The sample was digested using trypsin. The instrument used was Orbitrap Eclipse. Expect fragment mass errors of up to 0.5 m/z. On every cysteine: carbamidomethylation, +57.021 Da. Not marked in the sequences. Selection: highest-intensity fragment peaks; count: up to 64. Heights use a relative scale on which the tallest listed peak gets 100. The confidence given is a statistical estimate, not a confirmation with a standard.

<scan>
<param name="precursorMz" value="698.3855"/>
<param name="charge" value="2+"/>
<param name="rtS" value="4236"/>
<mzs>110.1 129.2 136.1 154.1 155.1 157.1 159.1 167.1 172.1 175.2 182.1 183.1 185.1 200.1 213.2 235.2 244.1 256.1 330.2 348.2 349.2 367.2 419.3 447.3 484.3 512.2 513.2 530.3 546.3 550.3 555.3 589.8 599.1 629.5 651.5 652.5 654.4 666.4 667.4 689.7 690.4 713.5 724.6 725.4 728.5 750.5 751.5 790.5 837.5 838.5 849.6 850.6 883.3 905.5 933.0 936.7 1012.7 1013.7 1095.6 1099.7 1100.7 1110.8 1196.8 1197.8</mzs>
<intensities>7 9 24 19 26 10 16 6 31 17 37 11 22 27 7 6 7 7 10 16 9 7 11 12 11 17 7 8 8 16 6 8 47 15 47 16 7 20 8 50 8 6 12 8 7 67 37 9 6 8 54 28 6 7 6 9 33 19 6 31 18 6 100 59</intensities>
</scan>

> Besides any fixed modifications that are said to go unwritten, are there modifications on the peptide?
No, none to report.

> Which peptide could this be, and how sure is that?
{"QAPSYVVTYVLR": "99%"}

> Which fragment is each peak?
- y1, 175.2
- y5, 651.5
- y6, 750.5
- y7, 849.6
- y8, 1012.7
- y9, 1099.7
- y10, 1196.8
- y10^2, 599.1
- b2, 200.1
- b2-H2O, 182.1
- b4-NH3, 367.2
- b5-NH3, 530.3
- b6-NH3, 629.5
- b7-NH3, 728.5
- a2, 172.1
- y4 or y9^2, 550.3
- precursor-H2O^2, 689.7
- imm Y, 136.1
- y5 M+1, 652.5
- y6 M+1, 751.5
- y7 M+1, 850.6
- y8 M+1, 1013.7
- y9 M+1, 1100.7
- y10 M+1, 1197.8

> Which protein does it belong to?
Uncharacterized protein (TGME49_239400, A0A125YXW8), residues 483 to 494.

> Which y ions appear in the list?
y1, y5, y6, y7, y8, y9 and y10.

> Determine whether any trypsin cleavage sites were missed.
None were missed.